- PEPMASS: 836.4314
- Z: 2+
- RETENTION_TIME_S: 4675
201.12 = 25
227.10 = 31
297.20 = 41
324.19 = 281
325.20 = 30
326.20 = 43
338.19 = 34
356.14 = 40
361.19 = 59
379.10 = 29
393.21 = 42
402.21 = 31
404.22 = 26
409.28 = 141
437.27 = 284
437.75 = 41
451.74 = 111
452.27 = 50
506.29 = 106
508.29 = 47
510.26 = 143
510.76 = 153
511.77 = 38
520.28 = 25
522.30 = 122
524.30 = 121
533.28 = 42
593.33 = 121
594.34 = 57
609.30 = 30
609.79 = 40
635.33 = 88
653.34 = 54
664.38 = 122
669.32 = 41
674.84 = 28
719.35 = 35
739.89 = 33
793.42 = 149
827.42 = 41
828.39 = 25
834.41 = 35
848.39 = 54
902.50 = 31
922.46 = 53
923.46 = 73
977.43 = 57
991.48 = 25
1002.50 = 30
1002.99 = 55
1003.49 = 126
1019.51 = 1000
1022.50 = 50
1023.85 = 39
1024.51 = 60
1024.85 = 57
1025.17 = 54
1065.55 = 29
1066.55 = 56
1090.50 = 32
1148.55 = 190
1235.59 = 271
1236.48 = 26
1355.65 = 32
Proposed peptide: [-17.0265]-QVLLSEPEEAAALYR
Estimated confidence: high
Molecular formula: C75H118N18O25; Precursor mass error: -2.0 ppm; Intensity explained: 67%; Bond coverage: 10 of 14; Source protein: Acylamino-acid-releasing enzyme (APEH, P13798); Residues the ladder does not order: Q1-L3, A12-L13, Y14-R15
Assignments: 201.12 internal LS, 227.10 internal EP, 324.19 b3+, 338.19 y2+, 409.28 a4+, 437.27 b4+, 506.29 b5-H2O+, 510.26 y9++, 510.76 y9++ M+1, 522.30 y4+, 524.30 b5+, 593.33 y5+, 609.30 y11-H2O++, 609.79 y11-NH3++, 635.33 b6-H2O+, 653.34 b6+, 664.38 y6+, 674.84 y12++, 793.42 y7+, 827.42 prec-H2O++, 922.46 y8+, 1002.50 y9-NH3+, 1019.51 y9+, 1148.55 y10+, 1235.59 y11+

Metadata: The sample derives from Homo sapiens. The sample: material: esophagogastric junction tissue. The digestion used trypsin. The instrument was autoflex.